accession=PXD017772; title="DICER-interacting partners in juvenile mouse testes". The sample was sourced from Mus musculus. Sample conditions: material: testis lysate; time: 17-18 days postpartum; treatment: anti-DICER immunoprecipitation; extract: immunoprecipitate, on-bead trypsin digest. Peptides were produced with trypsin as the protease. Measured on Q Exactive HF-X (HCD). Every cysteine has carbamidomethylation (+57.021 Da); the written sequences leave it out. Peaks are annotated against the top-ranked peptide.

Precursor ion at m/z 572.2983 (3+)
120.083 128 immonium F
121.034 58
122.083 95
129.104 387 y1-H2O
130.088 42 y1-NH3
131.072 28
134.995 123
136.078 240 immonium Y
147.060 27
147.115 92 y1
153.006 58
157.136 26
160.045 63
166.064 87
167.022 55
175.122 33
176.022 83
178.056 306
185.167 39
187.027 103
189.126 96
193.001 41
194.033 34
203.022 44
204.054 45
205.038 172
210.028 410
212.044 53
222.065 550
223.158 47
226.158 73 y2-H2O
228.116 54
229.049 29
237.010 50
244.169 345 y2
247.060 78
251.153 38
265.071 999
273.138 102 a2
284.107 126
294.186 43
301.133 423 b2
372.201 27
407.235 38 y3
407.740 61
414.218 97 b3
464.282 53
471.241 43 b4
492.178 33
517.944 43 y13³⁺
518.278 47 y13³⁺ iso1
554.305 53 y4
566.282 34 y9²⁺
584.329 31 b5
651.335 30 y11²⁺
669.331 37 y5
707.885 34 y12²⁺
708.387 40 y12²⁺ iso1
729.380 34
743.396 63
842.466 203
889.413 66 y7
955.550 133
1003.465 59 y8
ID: YHIGIKNGYDFYPK
How sure: 0.90
Alternative assignments: none in contention
Theoretical neutral mass: 1713.8515 Da
Mass error: +12.6 ppm
Residues whose order the peaks leave open: G8-Y9